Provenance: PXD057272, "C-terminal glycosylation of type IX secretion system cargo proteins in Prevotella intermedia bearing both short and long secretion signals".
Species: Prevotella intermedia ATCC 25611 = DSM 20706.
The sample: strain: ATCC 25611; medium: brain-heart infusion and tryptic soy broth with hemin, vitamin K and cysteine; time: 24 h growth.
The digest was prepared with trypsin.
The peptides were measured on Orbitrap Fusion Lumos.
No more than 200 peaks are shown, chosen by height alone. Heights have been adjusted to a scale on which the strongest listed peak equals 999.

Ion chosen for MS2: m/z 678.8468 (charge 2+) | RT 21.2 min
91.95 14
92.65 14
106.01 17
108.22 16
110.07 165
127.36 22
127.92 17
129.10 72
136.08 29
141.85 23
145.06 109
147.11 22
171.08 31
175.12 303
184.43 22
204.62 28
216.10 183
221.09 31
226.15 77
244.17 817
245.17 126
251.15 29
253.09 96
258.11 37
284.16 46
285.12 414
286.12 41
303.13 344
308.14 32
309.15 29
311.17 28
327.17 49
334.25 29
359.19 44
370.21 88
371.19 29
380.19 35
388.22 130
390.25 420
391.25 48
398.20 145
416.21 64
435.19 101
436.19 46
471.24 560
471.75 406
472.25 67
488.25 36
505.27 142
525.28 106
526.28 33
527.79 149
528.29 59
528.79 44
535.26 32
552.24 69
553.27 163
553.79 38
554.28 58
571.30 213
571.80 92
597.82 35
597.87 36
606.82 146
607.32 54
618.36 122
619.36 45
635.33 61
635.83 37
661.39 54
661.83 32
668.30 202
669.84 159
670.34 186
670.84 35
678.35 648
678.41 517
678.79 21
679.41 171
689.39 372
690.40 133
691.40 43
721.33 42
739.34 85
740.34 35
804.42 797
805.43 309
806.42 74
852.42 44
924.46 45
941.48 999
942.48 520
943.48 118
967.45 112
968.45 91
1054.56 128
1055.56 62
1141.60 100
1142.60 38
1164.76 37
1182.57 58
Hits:
1. SGASIHDAIDSKR, very strong
Elemental formula: C55H93N19O21; Bonds covered: 11 of 12; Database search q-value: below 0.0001; From protein: Na(+)-translocating NADH-quinone reductase subunit B (nqrB, A0A2M8TRG6); Taxon: Prevotella intermedia; Observed mass: 1355.679 Da; Residues whose order the peaks leave open: S11-K12
Ion assignments:
immonium H: 110.07
b(2): 145.06
y(1): 175.12
b(3): 216.10
int IH: 251.15
int HD: 253.09
b(4)-H2O: 285.12
b(4)-H2O isotope: 286.12
b(4): 303.13
a(5): 388.22
y(3): 390.25
y(3) isotope: 391.25
b(5)-H2O: 398.20
b(5): 416.21
y(8)++: 471.24
y(8)++ isotope: 471.75
y(8)++ 2nd isotope: 472.25
y(4)-NH3: 488.25
y(4): 505.27
a(6): 525.28
a(6) isotope: 526.28
y(9)++: 527.79
y(9)++ isotope: 528.29
y(9)++ 2nd isotope: 528.79
b(6)-H2O: 535.26
b(6): 553.27
b(6) isotope: 554.28
y(10)++: 571.30
y(10)++ isotope: 571.80
y(11)-H2O++: 597.82
y(11)++: 606.82
y(11)++ isotope: 607.32
y(5): 618.36
y(12)++: 635.33
y(12)++ isotope: 635.83
b(7): 668.30
parent-H2O++: 669.84
parent-H2O++ isotope: 670.34
parent-H2O++ 2nd isotope: 670.84
y(6): 689.39
y(6) isotope: 690.40
y(6) 2nd isotope: 691.40
b(8)-H2O: 721.33
b(8): 739.34
b(8) isotope: 740.34
y(7): 804.42
y(7) isotope: 805.43
y(7) 2nd isotope: 806.42
b(9): 852.42
y(8)-NH3: 924.46
y(8): 941.48
y(8) isotope: 942.48
y(8) 2nd isotope: 943.48
b(10): 967.45
b(10) isotope: 968.45
y(9): 1054.56
y(9) isotope: 1055.56
y(10): 1141.60
y(10) isotope: 1142.60
b(12): 1182.57